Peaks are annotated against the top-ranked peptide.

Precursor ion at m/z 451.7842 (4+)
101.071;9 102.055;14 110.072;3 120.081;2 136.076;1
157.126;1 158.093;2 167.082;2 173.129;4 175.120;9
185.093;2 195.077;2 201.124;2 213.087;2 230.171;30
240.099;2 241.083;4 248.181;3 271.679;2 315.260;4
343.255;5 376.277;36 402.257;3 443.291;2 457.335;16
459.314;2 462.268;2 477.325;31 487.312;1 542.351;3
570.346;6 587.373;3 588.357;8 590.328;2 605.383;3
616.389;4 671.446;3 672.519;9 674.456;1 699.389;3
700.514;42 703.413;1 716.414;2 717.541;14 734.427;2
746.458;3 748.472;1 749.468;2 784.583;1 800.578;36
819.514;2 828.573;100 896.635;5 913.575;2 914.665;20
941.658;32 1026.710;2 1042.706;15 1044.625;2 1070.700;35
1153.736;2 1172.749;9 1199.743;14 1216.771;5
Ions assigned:
ion	m/z
imm. Q	101.071
imm. E	102.055
cleaved tag	230.171
a1	315.260
b1	343.255
y1	376.277
y2-H2O	459.314
y2	477.325
y3-H2O	587.373
y3-NH3	588.357
y3	605.383
a2	672.519
b2	700.514
y4-H2O	716.414
y4	734.427
a3	800.578
b3	828.573
b4	941.658
a5	1042.706
b5	1070.700
b6	1199.743
Candidate peptides:
1) (tmt)-LK(tmt)QIEEQTK(tmt): 0.99
Mods: a TMT 6/10/11-plex tag on the N-terminus, a TMT 6/10/11-plex tag on K2 and a TMT 6/10/11-plex tag on K9
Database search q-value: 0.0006
Source protein: Moesin (MSN, P26038)
Protein positions: 351-359
Species: Homo sapiens

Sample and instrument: Organism(s): Homo sapiens. Experimental condition: strain: iPSC line with NKX2-1 GFP and SFTPC tdTomato reporters; material: iPSC-derived alveolar epithelial type 2 cells; genotype: doxycycline-inducible KRAS G12D in AAVS1; extract: whole proteome; tmt mix: doxycycline vs vehicle. Digestion protease: trypsin. Run on Q Exactive HF-X. Processing: isotope clusters collapsed and converted to charge 1; other peaks left as measured.